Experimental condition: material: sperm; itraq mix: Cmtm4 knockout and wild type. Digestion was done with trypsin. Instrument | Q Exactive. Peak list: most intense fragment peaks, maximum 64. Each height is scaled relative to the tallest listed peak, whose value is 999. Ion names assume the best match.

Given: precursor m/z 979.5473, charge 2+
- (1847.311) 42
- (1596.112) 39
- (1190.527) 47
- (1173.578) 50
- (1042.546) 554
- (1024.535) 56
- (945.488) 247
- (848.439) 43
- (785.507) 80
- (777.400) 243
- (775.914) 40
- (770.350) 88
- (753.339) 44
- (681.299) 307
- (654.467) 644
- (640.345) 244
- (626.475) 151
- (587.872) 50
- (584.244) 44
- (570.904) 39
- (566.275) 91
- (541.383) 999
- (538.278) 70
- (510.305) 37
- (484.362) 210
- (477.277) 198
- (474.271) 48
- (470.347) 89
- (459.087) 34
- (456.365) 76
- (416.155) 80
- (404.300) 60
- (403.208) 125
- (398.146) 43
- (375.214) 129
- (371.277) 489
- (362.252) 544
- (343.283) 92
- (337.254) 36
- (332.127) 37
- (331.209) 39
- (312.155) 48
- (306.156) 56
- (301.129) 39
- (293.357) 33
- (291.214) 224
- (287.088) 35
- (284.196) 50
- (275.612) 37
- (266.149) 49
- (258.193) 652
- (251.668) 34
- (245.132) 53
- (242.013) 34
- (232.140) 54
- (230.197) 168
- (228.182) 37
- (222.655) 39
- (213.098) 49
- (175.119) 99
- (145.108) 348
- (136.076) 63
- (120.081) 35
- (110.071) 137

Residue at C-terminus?
Lysine, K.

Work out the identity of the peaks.
110.071: Imm-H; 136.076: Imm-Y; 145.108: cleaved tag; 230.197: a1; 245.132: LM internal; 258.193: b1; 266.149: PPA internal; 284.196: ILG internal; 291.214: y1; 301.129: HY internal; 306.156: PAH internal; 343.283: a2; 362.252: y2; 371.277: b2; 403.208: PPAH internal; 416.155: HYD internal; 456.365: a3; 477.277: y3; 484.362: b3; 541.383: b4; 566.275: PPAHY internal; 584.244: PAHYD internal; 626.475: a5; 640.345: y4; 654.467: b5; 681.299: PPAHYD internal; 777.400: y5; 785.507: b6; 848.439: y6; 945.488: y7; 1024.535: y8-H2O; 1042.546: y8; 1173.578: y9

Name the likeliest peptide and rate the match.
- (+144.10)-LILGLMMPPAHYDAK(+144.10) (confident)

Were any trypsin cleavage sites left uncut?
No missed sites.